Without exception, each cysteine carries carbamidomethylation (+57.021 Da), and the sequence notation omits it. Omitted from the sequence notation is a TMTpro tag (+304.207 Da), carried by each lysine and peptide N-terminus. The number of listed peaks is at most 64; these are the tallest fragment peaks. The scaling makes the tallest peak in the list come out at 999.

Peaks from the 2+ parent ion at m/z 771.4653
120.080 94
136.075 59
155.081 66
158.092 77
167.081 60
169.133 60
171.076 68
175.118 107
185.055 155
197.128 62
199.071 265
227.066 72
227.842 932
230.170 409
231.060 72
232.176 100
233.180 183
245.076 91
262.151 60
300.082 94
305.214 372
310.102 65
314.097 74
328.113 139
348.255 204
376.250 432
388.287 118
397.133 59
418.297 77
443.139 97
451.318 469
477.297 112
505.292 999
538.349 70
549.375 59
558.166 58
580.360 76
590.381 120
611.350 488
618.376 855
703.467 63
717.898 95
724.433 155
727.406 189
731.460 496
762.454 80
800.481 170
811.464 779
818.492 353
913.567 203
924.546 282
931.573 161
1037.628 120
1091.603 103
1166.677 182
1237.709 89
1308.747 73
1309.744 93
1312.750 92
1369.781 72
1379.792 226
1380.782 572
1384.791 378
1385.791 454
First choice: AEIISLCK 99%
Modifications: only the fixed ones; Formula: C56[13C]14H122N12[15N]4O19S; Error: +1.1 ppm; Matched intensity: 53%; Protein match: Serrate RNA effector molecule homolog (SRRT, Q9BXP5); Protein positions: 435-442
Fragment annotation:
m/z 505.292: b2
m/z 618.376: b3
m/z 811.464: y4
m/z 731.460: b4
m/z 611.350: y2
m/z 451.318: y1
m/z 376.250: b1
m/z 305.214: tag ion
m/z 818.492: b5
m/z 924.546: y5
m/z 348.255: a1
m/z 913.567: b6-H2O
m/z 1166.677: y7
m/z 800.481: b5-H2O
m/z 931.573: b6
m/z 724.433: y3
m/z 1037.628: y6
m/z 590.381: a3
m/z 477.297: a2
m/z 1091.603: b7
m/z 762.454: precursor-H2O++
m/z 703.467: a4

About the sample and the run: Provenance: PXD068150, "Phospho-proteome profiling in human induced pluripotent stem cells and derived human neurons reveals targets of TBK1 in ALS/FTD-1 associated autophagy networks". Organism of origin: Homo sapiens. Sample conditions: method: TMTpro 18-plex, Orbitrap HCD MS2. Peptides were generated by digestion with trypsin. The fragmentation method was HCD.